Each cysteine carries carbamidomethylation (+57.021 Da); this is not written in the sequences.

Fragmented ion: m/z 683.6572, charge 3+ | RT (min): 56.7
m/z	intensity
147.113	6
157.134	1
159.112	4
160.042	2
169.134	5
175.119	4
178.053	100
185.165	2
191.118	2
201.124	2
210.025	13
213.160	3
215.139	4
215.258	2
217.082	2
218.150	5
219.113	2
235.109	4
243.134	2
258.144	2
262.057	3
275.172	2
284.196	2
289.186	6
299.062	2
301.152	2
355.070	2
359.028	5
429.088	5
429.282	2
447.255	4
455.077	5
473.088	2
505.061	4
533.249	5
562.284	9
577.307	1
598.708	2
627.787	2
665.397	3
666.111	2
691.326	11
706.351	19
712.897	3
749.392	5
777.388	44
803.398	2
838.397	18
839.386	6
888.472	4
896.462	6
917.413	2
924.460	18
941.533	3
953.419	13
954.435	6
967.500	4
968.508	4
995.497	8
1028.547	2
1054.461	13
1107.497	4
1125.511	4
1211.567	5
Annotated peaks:
* 147.113 = y1
* 218.150 = y2
* 289.186 = y3
* 447.255 = y5
* 562.284 = y6
* 691.326 = y7
* 838.397 = y8
* 953.419 = y9
* 1054.461 = y10
* 1125.511 = y11
* 577.307 = b5
* 706.351 = b6
* 777.388 = b7
* 924.460 = b8
* 995.497 = b9
* 1211.567 = b11
* 201.124 = y2-NH3
* 1107.497 = y11-H2O
* 627.787 = y12-H2O^2+
* 749.392 = a7
* 896.462 = a8
* 967.500 = a9
* 191.118 = internal AF-CO
* 217.082 = internal SE
* 219.113 = internal AF
* 301.152 = internal SAAA
* 968.508 = a9 isotope
Assignment: RLYGSEAFATDFQ(deam)DSAAAK
How sure: 0.99
Close rivals: none
Formula: C90H133N23O32 | Share of listed intensity explained: 50% | Bonds covered: 13 of 18 | Protein's organism: Homo sapiens | Order taken from the database: R1-S5, S15-A16

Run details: The sample is from Homo sapiens. The sample: material: depleted plasma; treatment: adalimumab; clinical group: axial spondyloarthritis, responder. Peptides were generated by digestion with trypsin. Note that the instrument was Q Exactive HF.